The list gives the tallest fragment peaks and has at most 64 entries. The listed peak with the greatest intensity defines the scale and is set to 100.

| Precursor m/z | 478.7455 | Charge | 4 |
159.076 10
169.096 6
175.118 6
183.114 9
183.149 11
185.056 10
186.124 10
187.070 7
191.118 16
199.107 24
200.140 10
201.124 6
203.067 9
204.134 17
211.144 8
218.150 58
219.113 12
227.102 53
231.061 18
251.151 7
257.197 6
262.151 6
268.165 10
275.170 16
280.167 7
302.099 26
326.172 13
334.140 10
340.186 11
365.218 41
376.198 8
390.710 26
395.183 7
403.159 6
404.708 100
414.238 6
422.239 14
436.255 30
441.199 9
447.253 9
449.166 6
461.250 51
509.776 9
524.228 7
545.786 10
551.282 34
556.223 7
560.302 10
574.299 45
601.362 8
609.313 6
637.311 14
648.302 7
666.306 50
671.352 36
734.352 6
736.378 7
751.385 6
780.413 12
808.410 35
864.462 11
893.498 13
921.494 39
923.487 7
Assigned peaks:
- 218.150: y2 +AK
- 365.218: y3 +F
- 183.114: y3²⁺
- 436.255: y4 +A
- 551.282: y5 +D
- 666.306: y6 +D
- 414.238: b3 +K[Carbamidomethyl]VE
- 671.352: b5 +WA
- 808.410: b6 +H
- 404.708: b6²⁺
- 921.494: b7 +L
- 461.250: b7²⁺
- 509.776: b8²⁺ +P
- 340.186: b8³⁺
- 574.299: b9²⁺ +E
- 200.140: y2-H2O
- 201.124: y2-NH3
- 648.302: y6-H2O
- 268.165: b2-NH3
- 199.107: b3-NH3²⁺
- 257.197: a2
- 780.413: a6
- 893.498: a7
- 159.076: internal DA-CO
- 183.149: internal LP-CO
- 187.070: internal DA
- 191.118: internal AF-CO
- 203.067: internal DD-CO
- 211.144: internal LP
- 219.113: internal AF
- 227.102: internal PE
- 231.061: internal DD
- 251.151: internal HL
- 302.099: internal DDA
- 326.172: internal PEV
- 334.140: internal DAF
- 395.183: internal WAH
- 441.199: internal PEVD
- 449.166: internal DDAF
- 524.228: internal EWAH
- 556.223: internal PEVDD
Peptide: K[Carbamidomethyl]VEWAHLPEVDDAFAK
Conf.: 0.70
Not ruled out: [Carbamidomethyl]-KVEWAHLPEVDDAFAK [0.20]
The site of the modification is ambiguous.
Observed mass: 1910.953 Da

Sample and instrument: The sample derives from Cupriavidus metallidurans CH34. Cupriavidus metallidurans CH34 and its plasmid-free derivative AE104 were challenged with a toxic metal mix or starved of metals with EDTA and compared with untreated controls. Label-free bottom-up proteomics measured the proteome changes after 3 hours (1.5 cell duplications), in soluble and membrane fractions. Sample details: medium: Tris-buffered mineral salt medium with sodium gluconate. Proteins were proteolysed with trypsin. The spectra come from Orbitrap Exploris 480, and fragmentation was by HCD.